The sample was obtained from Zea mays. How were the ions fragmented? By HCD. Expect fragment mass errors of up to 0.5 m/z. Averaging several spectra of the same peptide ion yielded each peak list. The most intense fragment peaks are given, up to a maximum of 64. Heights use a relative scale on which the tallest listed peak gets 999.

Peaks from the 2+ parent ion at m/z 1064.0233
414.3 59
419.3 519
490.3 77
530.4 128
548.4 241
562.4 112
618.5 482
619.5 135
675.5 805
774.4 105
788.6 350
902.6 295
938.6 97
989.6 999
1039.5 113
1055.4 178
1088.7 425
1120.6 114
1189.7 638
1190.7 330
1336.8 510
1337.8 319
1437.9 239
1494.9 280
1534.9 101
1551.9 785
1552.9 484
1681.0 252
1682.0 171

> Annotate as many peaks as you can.
618.5 y6; 675.5 y7; 788.6 y8; 902.6 y9; 989.6 y10; 1088.7 y11; 1189.7 y12; 1336.8 y13; 1437.9 y14; 1494.9 y15; 1551.9 y16; 1681.0 y17; 938.6 b9; 1039.5 b10; 1534.9 y16-NH3; 1120.6 b11-H2O; 419.3 a4; 548.4 a5; 1055.4 p-H2O^2; 619.5 y6 isotope; 1190.7 y12 isotope; 1337.8 y13 isotope; 1552.9 y16 isotope; 1682.0 y17 isotope

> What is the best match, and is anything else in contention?
1. PADYEGGTFTVSNLGGPFGIK | very high